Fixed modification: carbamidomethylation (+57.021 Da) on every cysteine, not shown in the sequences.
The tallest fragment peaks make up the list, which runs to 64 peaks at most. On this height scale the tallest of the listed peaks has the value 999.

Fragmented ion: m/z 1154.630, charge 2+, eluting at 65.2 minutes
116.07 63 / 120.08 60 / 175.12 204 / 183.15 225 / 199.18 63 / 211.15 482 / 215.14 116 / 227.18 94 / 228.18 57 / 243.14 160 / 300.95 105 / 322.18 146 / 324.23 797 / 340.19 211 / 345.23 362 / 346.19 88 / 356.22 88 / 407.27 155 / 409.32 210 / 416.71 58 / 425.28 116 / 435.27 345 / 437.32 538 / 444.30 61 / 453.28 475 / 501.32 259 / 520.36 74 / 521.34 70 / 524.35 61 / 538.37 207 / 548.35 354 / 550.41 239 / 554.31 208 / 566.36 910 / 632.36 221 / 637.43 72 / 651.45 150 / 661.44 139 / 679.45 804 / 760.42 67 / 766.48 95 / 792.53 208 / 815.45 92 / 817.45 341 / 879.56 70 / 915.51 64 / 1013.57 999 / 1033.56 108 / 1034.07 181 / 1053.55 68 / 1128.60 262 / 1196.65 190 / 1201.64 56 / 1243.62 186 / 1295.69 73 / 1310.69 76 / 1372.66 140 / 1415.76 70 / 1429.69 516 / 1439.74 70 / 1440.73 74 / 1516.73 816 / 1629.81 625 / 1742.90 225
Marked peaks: y1 = 175.12 | internal-LP-CO = 183.15 | internal-LL-CO = 199.18 | internal-LP = 211.15 | a2 = 215.14 | internal-LL = 227.18 | b2 = 243.14 | b3-H2O = 322.18 | internal-LPL = 324.23 | b3 = 340.19 | y3 = 345.23 | a4 = 425.28 | b4-H2O = 435.27 | internal-LPLL = 437.32 | y4 = 444.30 | b4 = 453.28 | y5 = 501.32 | a5 = 538.37 | b5-H2O = 548.35 | internal-PLLII = 550.41 | b5 = 566.36 | y6 = 632.36 | internal-PLLIIS = 637.43 | a6 = 651.45 | b6-H2O = 661.44 | b6 = 679.45 | y7 = 760.42 | b7 = 792.53 | y8 = 817.45 | b8 = 879.56 | y10 = 1013.57 | y20^2+ = 1033.56 | y20^2+ isotope = 1034.07 | y11 = 1128.60 | y12 = 1243.62 | b12 = 1295.69 | y13 = 1372.66 | y14 = 1429.69 | y15 = 1516.73 | y16 = 1629.81 | y17 = 1742.90
First choice: ELPLLIISGEDDPVGQMGVGIR
Match confidence: confident
Competing matches: none in contention
Modifications: none | Chemical formula: C101H170N26O33S | Calculated monoisotopic mass: 2307.2144 Da | Bond coverage: 18 of 21 | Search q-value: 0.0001 | Measured neutral mass: 2307.245 Da

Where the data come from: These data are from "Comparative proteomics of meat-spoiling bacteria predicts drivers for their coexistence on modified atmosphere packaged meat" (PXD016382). Sample details: material: bacterial cells; medium: meat simulation medium; time: exponential growth phase. The peptides come from proteins digested with trypsin. Instrument = Q Exactive HF-X; fragmentation = HCD.